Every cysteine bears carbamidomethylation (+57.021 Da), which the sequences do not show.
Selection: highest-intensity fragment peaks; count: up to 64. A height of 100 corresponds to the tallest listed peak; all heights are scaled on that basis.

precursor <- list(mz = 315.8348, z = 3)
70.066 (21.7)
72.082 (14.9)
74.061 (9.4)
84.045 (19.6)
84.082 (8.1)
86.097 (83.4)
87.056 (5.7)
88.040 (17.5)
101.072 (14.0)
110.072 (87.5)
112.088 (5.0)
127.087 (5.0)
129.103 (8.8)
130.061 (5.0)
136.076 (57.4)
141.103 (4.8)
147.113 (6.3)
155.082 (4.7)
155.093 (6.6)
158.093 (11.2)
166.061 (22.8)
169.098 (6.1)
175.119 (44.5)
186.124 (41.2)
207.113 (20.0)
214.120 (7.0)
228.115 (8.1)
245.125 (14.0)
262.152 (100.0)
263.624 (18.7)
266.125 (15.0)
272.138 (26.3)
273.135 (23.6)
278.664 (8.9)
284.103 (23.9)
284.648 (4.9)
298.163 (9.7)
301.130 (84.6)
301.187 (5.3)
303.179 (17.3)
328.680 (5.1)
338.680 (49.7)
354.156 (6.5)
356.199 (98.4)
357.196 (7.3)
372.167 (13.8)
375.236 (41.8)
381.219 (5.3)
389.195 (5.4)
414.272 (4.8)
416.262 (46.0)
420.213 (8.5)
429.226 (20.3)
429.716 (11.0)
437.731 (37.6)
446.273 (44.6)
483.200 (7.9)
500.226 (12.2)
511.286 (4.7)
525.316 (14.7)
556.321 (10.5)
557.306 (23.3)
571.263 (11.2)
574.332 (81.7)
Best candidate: AYHQALSR (near certain)
PTMs: none
Precursor error: -0.3 ppm
Backbone bonds with an ion: 7 of 7
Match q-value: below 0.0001
Species: Mus musculus
Measured neutral mass: 944.483 Da
Fragment ions:
y(1) +R 175.119
y(2) +S 262.152
y(3) +L 375.236
y(4) +A 446.273
y(5) +Q 574.332
y(6)²⁺ +H 356.199
y(7)²⁺ +Y 437.731
b(3) +AYH 372.167
b(4) +Q 500.226
b(5) +A 571.263
y(1)-NH3 158.093
y(2)-NH3 245.125
y(5)-H2O 556.321
y(5)-NH3 557.306
y(5)-H2O²⁺ 278.664
b(3)-H2O 354.156
b(4)-NH3 483.200
a(2) 207.113
internal-HQ 266.125
internal-YH-CO 273.135
internal-YH 301.130
imm. Q-NH3 84.045
imm. L/I 86.097
imm. Q 101.072
imm. H 110.072
imm. R-NH3 112.088
imm. Y 136.076

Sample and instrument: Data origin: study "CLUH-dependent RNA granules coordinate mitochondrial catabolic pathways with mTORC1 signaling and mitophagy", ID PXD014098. This one is from Mus musculus. The sample: material: primary hepatocytes; genotype: liver-specific Cluh knockout. The digestion used trypsin. MS instrument: Q Exactive | fragmentation: HCD.